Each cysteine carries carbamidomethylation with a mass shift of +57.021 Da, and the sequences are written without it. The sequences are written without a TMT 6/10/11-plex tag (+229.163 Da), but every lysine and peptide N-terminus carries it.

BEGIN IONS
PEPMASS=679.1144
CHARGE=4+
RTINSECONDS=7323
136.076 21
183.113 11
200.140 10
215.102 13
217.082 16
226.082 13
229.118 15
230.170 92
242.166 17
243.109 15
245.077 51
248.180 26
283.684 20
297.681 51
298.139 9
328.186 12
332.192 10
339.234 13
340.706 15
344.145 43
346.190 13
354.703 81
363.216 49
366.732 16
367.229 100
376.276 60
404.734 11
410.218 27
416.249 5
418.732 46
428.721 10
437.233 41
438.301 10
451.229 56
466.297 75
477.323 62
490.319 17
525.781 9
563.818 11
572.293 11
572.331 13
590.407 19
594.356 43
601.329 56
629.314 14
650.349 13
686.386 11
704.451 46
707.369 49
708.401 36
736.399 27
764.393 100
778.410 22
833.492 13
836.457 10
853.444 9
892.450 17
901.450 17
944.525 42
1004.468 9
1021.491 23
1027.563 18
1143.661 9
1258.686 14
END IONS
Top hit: HVQNQVDEVIDVM(+15.99)QENITK
How sure: secure
Monoisotopic mass: 2712.4158 Da
Backbone bonds with an ion: 11 of 18
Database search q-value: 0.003
Species: Homo sapiens
Precursor neutral mass: 2712.428 Da
Labelled peaks: 376.28 = y1 | 477.32 = y2 | 590.41 = y3 | 704.45 = y4 | 833.49 = y5 | 367.23 = b1 | 466.30 = b2 | 594.36 = b3 | 297.68 = b3^2+ | 708.40 = b4 | 354.70 = b4^2+ | 836.46 = b5 | 418.73 = b5^2+ | 525.78 = b7^2+ | 944.53 = y6-17 | 1143.66 = y8-64 | 1258.69 = y9-64 | 346.19 = b4-17^2+ | 410.22 = b5-17^2+ | 339.23 = a1 | 438.30 = a2 | 215.10 = int VD | 217.08 = int DE-28 | 229.12 = int EV | 243.11 = int QN | 245.08 = int DE | 328.19 = int VID | 344.15 = int VDE | 230.17 = tag ion

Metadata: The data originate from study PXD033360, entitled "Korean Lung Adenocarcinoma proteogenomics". The sample was obtained from Homo sapiens. Experimental condition: material: lung tissue; clinical group: never-smoker lung adenocarcinoma without EGFR or ALK alteration; extract: tryptic peptides, high-pH reversed-phase fraction, global proteome; fraction: 24. Peptides were produced with trypsin as the protease. Acquired on Q Exactive with HCD.